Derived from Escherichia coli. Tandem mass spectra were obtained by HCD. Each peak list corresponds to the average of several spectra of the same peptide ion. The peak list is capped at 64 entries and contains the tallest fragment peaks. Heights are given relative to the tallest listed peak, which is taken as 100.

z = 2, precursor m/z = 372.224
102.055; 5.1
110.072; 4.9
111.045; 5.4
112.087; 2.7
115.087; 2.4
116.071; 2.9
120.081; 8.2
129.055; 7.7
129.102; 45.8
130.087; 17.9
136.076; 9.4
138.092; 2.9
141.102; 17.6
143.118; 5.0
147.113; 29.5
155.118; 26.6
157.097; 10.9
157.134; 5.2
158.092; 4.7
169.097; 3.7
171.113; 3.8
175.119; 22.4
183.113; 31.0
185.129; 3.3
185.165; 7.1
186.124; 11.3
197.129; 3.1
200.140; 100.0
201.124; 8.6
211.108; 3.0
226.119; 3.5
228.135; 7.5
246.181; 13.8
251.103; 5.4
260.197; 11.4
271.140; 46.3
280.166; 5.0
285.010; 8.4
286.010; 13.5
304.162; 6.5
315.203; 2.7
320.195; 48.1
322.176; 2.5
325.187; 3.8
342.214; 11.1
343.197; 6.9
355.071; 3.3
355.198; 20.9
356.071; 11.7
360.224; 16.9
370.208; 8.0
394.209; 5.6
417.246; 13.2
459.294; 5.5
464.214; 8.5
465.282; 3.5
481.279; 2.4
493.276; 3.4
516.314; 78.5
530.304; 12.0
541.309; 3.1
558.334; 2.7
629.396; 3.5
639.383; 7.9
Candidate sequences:
* NIGVNVK (99%)
Modifications: none
Monoisotopic mass: 742.4337 Da
Matched intensity: 48%
Protein match: Periplasmic oligopeptide-binding protein OppA (oppA, P23843)
Position in protein: 411-417
Protein's organism: Escherichia coli
Order not fixed by the main ion series: none
Fragment annotation:
* 147.113 = y(1)
* 246.181 = y(2)
* 360.224 = y(3)
* 459.294 = y(4)
* 516.314 = y(5)
* 629.396 = y(6)
* 315.203 = y(6)^2+
* 228.135 = b(2)
* 129.102 = y(1)-H2O
* 130.087 = y(1)-NH3
* 342.214 = y(3)-H2O
* 343.197 = y(3)-NH3
* 211.108 = b(2)-NH3
* 200.140 = a(2)
* 271.140 = internal-GVN
* 370.208 = internal-GVNV